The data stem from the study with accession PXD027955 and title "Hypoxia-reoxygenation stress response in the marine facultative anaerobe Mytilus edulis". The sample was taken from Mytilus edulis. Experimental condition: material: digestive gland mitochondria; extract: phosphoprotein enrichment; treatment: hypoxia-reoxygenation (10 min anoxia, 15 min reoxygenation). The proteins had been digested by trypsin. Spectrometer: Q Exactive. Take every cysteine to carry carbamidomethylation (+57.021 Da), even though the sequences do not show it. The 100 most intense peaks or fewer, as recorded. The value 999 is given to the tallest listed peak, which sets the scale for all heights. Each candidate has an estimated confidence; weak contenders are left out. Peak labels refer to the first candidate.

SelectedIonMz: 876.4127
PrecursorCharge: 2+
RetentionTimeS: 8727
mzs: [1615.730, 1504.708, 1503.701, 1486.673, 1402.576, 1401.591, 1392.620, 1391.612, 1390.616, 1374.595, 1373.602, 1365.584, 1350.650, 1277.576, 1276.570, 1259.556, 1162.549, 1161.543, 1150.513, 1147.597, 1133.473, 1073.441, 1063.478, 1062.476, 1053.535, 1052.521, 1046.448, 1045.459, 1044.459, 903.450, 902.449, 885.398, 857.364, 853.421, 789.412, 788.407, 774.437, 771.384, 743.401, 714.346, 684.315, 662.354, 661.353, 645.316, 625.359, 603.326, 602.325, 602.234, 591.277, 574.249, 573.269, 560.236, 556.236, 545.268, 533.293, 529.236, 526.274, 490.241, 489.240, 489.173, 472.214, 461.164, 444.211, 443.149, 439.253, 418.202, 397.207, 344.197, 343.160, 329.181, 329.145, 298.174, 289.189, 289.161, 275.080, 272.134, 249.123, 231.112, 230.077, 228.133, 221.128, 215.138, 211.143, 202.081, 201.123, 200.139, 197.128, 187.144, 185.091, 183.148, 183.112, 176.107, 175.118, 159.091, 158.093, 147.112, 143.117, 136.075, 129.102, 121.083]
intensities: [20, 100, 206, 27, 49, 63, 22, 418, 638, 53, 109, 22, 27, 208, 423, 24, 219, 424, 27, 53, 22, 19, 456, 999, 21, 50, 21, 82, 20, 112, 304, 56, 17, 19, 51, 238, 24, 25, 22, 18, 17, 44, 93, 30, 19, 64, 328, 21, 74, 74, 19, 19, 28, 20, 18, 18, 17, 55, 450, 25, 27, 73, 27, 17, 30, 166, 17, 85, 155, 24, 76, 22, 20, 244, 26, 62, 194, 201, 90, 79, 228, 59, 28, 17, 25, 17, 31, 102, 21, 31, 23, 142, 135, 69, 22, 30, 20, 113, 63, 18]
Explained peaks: {"158.093": "y1-NH3", "159.091": "immonium W", "175.118": "y1", "187.144": "TI-CO internal", "197.128": "TI-H2O internal", "200.139": "IN-CO internal", "202.081": "ND-CO internal", "215.138": "TI internal", "221.128": "a2", "228.133": "IN internal", "230.077": "ND internal", "231.112": "b2-H2O", "249.123": "b2", "272.134": "y2-NH3", "275.080": "CN internal", "289.161": "y2", "329.145": "NDV internal", "329.181": "TIN internal", "343.160": "IND internal", "344.197": "b3-H2O", "418.202": "y3", "444.211": "TIND internal", "472.214": "y4-NH3", "489.173": "NDVC internal", "489.240": "y4", "490.241": "y4+i", "573.269": "b5-H2O", "574.249": "b5-NH3", "591.277": "b5", "602.325": "y5", "603.326": "y5+i", "771.384": "y6-NH3", "788.407": "y6", "789.412": "y6+i", "902.449": "y7", "903.450": "y7+i", "1044.459": "y8-H2O", "1045.459": "y8-NH3", "1062.476": "y8", "1063.478": "y8+i", "1133.473": "b9-NH3", "1161.543": "y9", "1162.549": "y9+i", "1259.556": "y10-NH3", "1276.570": "y10", "1277.576": "y10+i", "1390.616": "y11", "1391.612": "y11+i", "1392.620": "y11+2i", "1486.673": "y12-NH3", "1503.701": "y12", "1504.708": "y12+i"}
Ranking:
- FTINDVCNWLAENR - 0.99
Modifications: only the fixed ones; Formula: C76H114N22O24S; Share of listed intensity explained: 83%; Bonds covered: 12 of 13; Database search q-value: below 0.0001; Protein: SAM domain-containing protein (MEDL_4681, A0A8S3PYR3); Position in protein: 14-27; Species: Mytilus edulis; Observed mass: 1750.811 Da; Residues the ladder does not order: F1-T2